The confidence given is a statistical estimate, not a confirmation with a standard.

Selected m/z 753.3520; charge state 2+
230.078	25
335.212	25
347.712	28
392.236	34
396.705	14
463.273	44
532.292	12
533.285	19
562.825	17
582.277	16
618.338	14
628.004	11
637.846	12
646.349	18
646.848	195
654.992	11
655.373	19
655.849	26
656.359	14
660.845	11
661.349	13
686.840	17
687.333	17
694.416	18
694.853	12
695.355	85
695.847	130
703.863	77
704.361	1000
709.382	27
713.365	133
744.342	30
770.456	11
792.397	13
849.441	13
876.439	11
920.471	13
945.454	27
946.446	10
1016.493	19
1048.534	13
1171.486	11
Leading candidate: DGGLGAAGDR[Label:13C(6)]S[Phospho]AGPGR[Label:13C(6)] (0.99)
Monoisotopic mass: 1504.6822 Da; Backbone bonds with an ion: 8 of 15; Protein: Docking protein 3 (DOK3, Q7L591); Residues: 106-121; Species: Homo sapiens; Residues whose order the peaks leave open: G5-D9, P14-R16
Marked peaks:
ion	m/z
y3	335.212
y4	392.236
y5	463.273
y7	792.397
y12^2	582.277
y15^2	695.847
b3	230.078
b10	876.439
b13	1171.486
y6-H3PO4	532.292
y7-H3PO4	694.416
y9-H2O	946.446
y12-H3PO4^2	533.285
y14-H3PO4^2	618.338
y15-H3PO4^2	646.848
y15-H2O^2	686.840
y15-NH3^2	687.333
b11-H3PO4	945.454
b12-H3PO4	1016.493
prec-H3PO4^2	704.361
prec-H2O^2	744.342

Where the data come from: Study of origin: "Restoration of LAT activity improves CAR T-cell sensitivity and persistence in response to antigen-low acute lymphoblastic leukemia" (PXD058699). In terms of species, the sample is from Homo sapiens. The sample: strain: Jurkat (CD22BBz CAR clone) co-incubated with NALM6; material: cells; time: 15 min co-incubation; extract: phosphopeptides (TiO2 and Fe-NTA enrichment); fraction: high pH fraction 11. The enzyme used for digestion was trypsin. The fragmentation method was HCD, and the measurements were made on Q Exactive HF-X.